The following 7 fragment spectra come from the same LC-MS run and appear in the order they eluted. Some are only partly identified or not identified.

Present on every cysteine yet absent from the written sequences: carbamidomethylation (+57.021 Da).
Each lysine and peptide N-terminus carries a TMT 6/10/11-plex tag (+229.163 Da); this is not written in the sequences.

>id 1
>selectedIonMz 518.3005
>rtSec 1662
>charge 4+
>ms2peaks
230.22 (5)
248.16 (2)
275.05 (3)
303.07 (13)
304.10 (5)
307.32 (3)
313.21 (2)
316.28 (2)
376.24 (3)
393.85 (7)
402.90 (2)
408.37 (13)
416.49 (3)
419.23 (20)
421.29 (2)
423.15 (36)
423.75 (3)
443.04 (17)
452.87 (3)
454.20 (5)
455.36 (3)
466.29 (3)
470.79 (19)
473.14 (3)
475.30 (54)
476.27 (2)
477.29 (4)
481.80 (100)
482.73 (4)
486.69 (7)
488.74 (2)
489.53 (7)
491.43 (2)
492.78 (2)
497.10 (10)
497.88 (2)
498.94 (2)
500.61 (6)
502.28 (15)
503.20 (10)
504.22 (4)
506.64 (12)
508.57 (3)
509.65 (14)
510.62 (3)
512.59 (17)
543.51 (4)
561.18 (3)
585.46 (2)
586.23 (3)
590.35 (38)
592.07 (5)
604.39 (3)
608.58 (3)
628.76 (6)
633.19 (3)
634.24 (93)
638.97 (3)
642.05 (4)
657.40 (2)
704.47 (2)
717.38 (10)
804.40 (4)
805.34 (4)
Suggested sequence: no reliable match

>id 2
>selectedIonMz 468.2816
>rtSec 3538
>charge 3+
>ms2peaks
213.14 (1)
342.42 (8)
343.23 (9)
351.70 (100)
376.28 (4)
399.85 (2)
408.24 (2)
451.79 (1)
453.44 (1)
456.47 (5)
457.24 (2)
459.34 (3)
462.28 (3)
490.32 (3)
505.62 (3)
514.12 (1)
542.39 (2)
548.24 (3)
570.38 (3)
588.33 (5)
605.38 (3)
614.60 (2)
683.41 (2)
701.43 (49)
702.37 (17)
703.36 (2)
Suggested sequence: LASSLPDNK (prob. 0.99)
Modifications: only the fixed ones
Peak assignments: 342.42 -> b5-H2O(2+) | 343.23 -> b1 | 351.70 -> y4(2+) or b5(2+) | 376.28 -> y1 | 462.28 -> precursor-H2O(3+) | 490.32 -> y2 | 570.38 -> b4-H2O | 605.38 -> y3 | 701.43 -> b5

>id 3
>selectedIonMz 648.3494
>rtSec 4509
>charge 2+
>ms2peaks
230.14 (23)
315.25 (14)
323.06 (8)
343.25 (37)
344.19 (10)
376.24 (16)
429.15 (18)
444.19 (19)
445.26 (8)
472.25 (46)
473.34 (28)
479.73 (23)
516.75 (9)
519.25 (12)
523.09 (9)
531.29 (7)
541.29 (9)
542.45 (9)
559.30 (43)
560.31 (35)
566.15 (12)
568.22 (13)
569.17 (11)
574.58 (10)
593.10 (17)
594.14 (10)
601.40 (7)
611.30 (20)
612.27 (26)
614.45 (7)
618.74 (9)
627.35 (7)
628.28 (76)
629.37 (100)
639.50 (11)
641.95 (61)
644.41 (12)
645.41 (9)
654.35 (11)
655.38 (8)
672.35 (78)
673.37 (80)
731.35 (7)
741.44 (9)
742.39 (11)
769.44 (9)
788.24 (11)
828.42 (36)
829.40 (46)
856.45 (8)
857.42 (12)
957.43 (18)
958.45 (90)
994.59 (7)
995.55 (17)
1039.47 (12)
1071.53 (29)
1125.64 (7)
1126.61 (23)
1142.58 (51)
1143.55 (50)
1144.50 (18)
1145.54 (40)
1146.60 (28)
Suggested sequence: no reliable match

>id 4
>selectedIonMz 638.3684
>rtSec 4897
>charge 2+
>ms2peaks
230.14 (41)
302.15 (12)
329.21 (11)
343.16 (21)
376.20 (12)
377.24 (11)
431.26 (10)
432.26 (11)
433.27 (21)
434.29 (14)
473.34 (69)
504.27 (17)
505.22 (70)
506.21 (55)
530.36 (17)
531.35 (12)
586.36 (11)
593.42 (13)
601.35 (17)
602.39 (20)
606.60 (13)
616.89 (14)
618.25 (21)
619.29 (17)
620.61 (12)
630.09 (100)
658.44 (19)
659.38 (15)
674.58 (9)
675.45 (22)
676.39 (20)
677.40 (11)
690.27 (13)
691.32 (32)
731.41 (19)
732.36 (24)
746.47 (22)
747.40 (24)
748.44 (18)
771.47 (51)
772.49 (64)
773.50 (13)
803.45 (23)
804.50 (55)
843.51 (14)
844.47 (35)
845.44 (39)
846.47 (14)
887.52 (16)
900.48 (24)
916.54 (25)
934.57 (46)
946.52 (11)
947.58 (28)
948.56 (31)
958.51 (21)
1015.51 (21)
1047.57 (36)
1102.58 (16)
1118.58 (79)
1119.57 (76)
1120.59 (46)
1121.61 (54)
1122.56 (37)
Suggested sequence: CDIIIISGR (prob. 0.50); alternatively something else (prob. 0.50)
Peak assignments: 302.15 -> y3-NH3 | 432.26 -> y4 | 505.22 -> b2 | 618.25 -> b3 | 658.44 -> y6 | 731.41 -> b4 | 771.47 -> y7 | 844.47 -> b5

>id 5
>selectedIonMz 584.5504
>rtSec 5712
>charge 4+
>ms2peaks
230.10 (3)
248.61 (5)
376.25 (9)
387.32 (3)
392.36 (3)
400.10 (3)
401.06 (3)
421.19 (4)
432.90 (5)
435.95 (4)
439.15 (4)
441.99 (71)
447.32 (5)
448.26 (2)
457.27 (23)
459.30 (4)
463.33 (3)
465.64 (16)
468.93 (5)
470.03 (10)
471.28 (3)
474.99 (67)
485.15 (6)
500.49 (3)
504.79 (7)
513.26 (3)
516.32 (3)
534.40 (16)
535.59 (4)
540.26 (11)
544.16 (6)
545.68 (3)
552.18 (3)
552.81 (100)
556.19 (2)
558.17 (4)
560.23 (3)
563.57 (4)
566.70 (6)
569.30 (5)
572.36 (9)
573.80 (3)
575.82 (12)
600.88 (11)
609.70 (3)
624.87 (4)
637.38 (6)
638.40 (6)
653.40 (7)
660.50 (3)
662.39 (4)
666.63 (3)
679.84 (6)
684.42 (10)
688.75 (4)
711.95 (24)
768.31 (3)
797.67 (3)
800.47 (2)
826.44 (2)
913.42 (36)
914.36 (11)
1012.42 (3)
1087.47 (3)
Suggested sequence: unidentified

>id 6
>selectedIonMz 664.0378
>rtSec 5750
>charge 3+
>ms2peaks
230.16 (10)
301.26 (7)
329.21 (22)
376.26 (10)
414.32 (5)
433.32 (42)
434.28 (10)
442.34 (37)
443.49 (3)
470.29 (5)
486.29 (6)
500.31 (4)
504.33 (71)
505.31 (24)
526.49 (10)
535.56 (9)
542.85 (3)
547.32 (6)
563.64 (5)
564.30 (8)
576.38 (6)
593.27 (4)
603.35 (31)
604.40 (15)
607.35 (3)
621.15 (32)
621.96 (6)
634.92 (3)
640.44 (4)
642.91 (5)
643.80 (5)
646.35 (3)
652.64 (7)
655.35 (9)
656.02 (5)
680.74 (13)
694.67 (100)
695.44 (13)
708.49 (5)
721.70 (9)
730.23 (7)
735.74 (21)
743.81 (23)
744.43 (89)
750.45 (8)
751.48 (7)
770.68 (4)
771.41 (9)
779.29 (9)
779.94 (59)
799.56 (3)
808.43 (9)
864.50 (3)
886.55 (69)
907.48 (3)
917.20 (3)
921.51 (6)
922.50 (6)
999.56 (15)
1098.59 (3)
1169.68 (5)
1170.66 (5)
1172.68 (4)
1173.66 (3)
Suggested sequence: AHLGSCTLGNFVAGK (prob. 0.95)
Modifications: only the fixed ones
Peak assignments: 301.26 -> b1 | 376.26 -> y1 | 433.32 -> y2 | 434.28 -> y2 M+1 | 486.29 -> y3-H2O | 504.33 -> y3 | 505.31 -> y3 M+1 | 526.49 -> b8-H2O(2+) | 535.56 -> b8(2+) | 603.35 -> y4 | 604.40 -> y4 M+1 | 621.15 -> b10(2+) | 694.67 -> b11(2+) | 743.81 -> b12(2+) | 750.45 -> y5 | 779.29 -> b13(2+) | 864.50 -> y6 | 921.51 -> y7

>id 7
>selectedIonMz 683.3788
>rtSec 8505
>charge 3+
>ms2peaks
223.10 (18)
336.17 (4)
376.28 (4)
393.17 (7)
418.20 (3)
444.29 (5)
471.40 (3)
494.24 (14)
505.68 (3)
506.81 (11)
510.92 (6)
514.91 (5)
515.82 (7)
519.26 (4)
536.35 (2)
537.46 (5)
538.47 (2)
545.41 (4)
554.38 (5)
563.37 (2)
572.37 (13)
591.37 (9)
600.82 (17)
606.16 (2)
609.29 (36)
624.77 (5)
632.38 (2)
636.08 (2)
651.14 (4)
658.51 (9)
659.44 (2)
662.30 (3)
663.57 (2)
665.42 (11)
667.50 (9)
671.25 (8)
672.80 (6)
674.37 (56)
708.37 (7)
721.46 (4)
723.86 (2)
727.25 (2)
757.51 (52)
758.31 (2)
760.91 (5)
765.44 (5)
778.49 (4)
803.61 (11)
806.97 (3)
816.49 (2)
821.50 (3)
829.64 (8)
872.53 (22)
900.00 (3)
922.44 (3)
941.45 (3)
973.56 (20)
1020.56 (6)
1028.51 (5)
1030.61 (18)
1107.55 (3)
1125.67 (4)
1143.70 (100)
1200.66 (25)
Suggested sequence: no reliable match

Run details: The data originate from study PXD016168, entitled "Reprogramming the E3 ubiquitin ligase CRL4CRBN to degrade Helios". The specimen is from Homo sapiens. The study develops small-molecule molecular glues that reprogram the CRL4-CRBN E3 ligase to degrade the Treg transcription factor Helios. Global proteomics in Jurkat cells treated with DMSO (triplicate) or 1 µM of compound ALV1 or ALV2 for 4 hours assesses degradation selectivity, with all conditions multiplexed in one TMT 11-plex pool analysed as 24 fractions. Experimental condition: run type: fraction series; strain: Jurkat; material: cells; health: T-cell acute lymphoblastic leukemia cell line; time: 4 hours; tmt channels: vehicle (DMSO) x3, ALV1 1 µM, ALV2 1 µM; fraction: 5. Proteolytic enzyme: trypsin. Data were collected with CID fragmentation on Orbitrap Fusion Lumos. Fragment m/z values are accurate only to about 0.5.